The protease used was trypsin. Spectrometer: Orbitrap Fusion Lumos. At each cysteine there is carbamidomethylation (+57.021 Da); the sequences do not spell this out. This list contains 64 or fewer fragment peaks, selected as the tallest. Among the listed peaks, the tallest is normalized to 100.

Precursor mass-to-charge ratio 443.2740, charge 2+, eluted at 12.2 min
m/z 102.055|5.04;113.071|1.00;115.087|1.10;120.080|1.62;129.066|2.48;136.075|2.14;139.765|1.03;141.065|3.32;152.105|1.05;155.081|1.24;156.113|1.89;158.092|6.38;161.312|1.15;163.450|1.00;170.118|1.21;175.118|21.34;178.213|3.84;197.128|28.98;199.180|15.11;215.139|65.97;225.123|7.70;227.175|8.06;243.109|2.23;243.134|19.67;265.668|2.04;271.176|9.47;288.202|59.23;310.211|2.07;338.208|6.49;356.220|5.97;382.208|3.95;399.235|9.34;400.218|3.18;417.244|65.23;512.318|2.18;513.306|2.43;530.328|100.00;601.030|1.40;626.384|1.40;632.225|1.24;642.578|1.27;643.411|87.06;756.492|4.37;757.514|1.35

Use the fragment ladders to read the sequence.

The neutral mass is 884.533 Da for the 2+ precursor at m/z 443.2740.

For the y series, read from the C-terminus and start from water plus a proton (19.018):
y1 175.118: +156.100 = R
y2 288.202: +113.084 = L/I
y3 417.244: +129.042 = E
y4 530.328: +113.084 = L/I
y5 643.411: +113.083 = L/I
y6 756.492: +113.081 = L/I
Whole peptide (MH+) minus the last y ion: 129.05 = E

Take a proton (1.007) as the start and read the b series from the N-terminus:
b2 243.134: +242.127 = a gap that fits E + L/I, or K + N (order open)
b3 356.220: +113.086 = L/I

The matching peptide is ELLLELR; 884.533 Da is its calculated mass. Note that the steps do not separate L from I.

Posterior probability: 99%
Ions assigned: 102.055 (a1); 158.092 (y1-NH3); 175.118 (y1); 199.180 (int LL-CO); 215.139 (a2); 225.123 (b2-H2O); 227.175 (int LL); 243.134 (b2); 265.668 (y4^2+); 271.176 (y2-NH3); 288.202 (y2); 338.208 (b3-H2O); 356.220 (b3); 399.235 (y3-H2O); 400.218 (y3-NH3); 417.244 (y3); 512.318 (y4-H2O); 513.306 (y4-NH3); 530.328 (y4); 626.384 (y5-NH3); 643.411 (y5); 756.492 (y6)